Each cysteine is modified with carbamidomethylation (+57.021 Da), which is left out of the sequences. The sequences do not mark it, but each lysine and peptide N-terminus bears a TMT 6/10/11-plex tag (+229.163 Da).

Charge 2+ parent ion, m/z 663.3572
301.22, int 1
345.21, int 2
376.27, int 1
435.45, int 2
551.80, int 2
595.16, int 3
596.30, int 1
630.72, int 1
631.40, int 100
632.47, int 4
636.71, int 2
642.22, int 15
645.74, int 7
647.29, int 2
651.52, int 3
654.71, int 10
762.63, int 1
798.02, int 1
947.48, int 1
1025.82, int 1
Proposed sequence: DVGGLYLGM(+15.99)R [weak, 60%]
Observed mass: 1324.700 Da
Assigned peaks: none

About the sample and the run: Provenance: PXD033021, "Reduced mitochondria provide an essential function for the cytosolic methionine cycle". The sample material stems from Paratrimastix pyriformis. Enzyme used for proteolysis: trypsin. The mass spectrometer used was Orbitrap Fusion, with CID as the fragmentation method. Fragment masses are of low resolution, good to about 0.5 m/z.